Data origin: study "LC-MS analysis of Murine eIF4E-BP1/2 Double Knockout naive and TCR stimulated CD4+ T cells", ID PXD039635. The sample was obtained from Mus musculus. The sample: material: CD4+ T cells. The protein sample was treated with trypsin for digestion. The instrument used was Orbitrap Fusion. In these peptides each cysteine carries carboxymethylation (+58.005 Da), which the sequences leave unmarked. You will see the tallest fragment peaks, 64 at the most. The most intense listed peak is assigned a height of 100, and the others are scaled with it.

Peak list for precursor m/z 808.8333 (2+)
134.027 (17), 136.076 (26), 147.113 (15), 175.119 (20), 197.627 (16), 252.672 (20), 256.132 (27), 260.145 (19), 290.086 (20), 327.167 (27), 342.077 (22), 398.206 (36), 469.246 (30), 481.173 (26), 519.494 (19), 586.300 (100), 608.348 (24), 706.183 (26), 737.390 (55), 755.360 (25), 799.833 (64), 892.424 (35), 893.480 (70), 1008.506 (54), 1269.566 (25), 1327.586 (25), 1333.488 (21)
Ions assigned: y1 147.11, y5 608.35, y6 737.39, y8 893.48, y9 1008.51, y12 1327.59, b2 290.09, b6-H2O 706.18, prec-H2O 2+ 799.83, Imm-Y 136.08
First choice: QCCGTDGVEANYIK
Conf.: fairly high
Molecular formula: C65H101N17O27S2
Calculated monoisotopic mass: 1615.6494 Da
Precursor mass error: +1.6 ppm
Backbone bonds with an ion: 6 of 13
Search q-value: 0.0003
Protein: Splicing factor 3B subunit 1 (Sf3b1, Q99NB9)
Organism: Mus musculus
Observed mass: 1615.652 Da
Order not fixed by the main ion series: Q1-C2, C3-T5, G7-V8, A10-I13